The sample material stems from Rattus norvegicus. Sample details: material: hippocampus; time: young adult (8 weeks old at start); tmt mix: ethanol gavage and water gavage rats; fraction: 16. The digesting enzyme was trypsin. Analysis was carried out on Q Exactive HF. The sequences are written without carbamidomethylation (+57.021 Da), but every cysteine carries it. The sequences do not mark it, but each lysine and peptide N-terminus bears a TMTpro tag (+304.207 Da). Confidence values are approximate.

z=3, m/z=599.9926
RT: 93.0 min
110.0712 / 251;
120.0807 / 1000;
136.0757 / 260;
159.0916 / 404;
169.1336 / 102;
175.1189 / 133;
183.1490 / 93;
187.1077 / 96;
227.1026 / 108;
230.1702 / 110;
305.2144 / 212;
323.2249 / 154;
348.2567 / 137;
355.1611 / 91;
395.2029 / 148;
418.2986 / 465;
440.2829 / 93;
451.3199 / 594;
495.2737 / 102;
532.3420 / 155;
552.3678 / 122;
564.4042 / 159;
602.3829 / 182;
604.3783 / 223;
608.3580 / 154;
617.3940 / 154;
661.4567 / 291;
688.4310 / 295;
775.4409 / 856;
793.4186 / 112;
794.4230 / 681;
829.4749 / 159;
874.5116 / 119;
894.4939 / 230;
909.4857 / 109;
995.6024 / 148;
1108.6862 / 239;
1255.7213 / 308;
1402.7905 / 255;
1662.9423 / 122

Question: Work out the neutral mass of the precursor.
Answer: 1796.956 Da, where the mass equals 3 times (m/z − 1.00728).

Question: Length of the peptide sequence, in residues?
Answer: Its length is 13 residues.

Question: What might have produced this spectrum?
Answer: IWNGMVGELVYGR
Estimated confidence: very strong, 98%

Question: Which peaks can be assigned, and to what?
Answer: 175.1189 y1, 395.2029 y3, 793.4186 y7, 418.2986 b1, 604.3783 b2, 775.4409 b4, 136.0757 immonium Y, 159.0916 immonium W, 305.2144 whole tag

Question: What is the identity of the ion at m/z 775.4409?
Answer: Assignment for m/z 775.4409: b4, i.e. the first 4 residues (IWNG), charge 1+.